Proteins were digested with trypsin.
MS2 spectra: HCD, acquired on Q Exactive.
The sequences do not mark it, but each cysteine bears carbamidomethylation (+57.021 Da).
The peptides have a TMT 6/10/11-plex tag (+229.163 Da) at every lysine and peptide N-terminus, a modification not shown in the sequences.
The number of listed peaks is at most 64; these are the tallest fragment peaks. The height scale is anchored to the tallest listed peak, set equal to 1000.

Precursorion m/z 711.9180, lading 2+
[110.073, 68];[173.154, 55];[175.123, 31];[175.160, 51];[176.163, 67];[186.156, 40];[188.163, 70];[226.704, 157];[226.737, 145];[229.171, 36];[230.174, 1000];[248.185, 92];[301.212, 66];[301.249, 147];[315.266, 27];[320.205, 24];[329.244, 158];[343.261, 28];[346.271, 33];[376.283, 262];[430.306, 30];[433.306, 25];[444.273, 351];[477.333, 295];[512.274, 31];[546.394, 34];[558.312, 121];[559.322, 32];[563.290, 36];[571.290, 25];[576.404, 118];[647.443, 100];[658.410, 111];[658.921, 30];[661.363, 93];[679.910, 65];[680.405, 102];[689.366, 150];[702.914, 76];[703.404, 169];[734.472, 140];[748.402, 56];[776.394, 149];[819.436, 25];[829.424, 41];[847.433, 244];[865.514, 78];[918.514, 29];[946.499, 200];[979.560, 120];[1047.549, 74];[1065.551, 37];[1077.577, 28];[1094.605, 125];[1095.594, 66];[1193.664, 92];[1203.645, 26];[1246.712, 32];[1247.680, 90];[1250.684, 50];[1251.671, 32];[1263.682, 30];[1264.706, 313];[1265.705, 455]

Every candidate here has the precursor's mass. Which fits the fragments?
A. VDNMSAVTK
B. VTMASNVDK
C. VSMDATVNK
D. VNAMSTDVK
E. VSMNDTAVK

The peptide is VDNMSAVTK (A). Matching b and y ions: 16 for A, 4 for B, 4 for C, 4 for D and 8 for E.

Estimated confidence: 0.99
Explained peaks:
mz,ion
376.283,y1
477.333,y2
576.404,y3
647.443,y4
734.472,y5
865.514,y6
979.560,y7
1094.605,y8
329.244,b1
444.273,b2
558.312,b3
689.366,b4
776.394,b5
847.433,b6
946.499,b7
1047.549,b8
1077.577,y8-NH3
829.424,b6-H2O
301.249,a1
661.363,a4
748.402,a5
819.436,a6
918.514,a7
702.914,prec-H2O(2+)
703.404,prec-NH3(2+)
230.174,tag ion
559.322,b3 isotope
1095.594,y8 isotope